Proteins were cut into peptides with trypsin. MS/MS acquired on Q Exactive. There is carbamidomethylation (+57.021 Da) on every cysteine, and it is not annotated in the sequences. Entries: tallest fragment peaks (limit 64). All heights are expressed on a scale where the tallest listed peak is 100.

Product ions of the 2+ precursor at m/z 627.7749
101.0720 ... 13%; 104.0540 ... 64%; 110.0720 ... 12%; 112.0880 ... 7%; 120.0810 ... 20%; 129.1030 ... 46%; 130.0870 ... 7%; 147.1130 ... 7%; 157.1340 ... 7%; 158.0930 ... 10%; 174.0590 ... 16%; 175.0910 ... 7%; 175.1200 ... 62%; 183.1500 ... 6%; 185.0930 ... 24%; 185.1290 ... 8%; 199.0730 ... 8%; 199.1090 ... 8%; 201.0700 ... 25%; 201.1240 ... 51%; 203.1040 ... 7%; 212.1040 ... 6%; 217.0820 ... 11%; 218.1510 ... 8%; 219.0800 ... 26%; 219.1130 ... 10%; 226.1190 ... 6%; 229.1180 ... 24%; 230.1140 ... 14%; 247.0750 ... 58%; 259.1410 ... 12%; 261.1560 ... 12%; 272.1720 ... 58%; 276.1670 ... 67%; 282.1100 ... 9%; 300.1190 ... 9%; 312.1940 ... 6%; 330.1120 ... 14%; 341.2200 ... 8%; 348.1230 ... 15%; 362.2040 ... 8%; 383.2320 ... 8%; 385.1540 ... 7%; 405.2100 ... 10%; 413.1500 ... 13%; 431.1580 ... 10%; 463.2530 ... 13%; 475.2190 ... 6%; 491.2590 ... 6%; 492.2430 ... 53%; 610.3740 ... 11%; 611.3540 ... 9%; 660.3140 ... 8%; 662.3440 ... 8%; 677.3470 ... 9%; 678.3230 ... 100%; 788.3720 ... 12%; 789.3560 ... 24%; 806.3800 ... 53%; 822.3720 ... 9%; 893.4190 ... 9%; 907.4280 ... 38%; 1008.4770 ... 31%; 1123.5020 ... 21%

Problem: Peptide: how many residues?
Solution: A total of 10 residues.

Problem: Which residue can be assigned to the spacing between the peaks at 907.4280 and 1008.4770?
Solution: The difference is 101.0490, which corresponds to threonine (T), residue mass 101.0477.

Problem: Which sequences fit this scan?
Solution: MDTTQWSQ(+0.98)TR
Est. probability: 0.99

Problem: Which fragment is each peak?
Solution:
Q immonium 101.0720
M immonium 104.0540
R-NH3 immonium 112.0880
y1-NH3 158.0930
y1 175.1200
int(TT-H2O) 185.0930
int(DT-H2O) 199.0730
int(TT) 203.1040
int(TQ-H2O) 212.1040
int(DT) 217.0820
a2 219.0800
int(TQ) 230.1140
b2 247.0750
y2-NH3 259.1410
y2 276.1670
b3-H2O 330.1120
b3 348.1230
y3 405.2100
b4-H2O 431.1580
y4-NH3 475.2190
y4 492.2430
y5-H2O 660.3140
y5 678.3230
y6-H2O 788.3720
y6-NH3 789.3560
y6 806.3800
y7 907.4280
y8 1008.4770
y9 1123.5020

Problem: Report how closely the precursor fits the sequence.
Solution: The calculated value is m/z 627.7746, and the resulting error is +0.5 ppm.

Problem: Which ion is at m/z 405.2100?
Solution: m/z 405.2100 is due to y3, that is, the last 3 residues (QTR), charge 1+.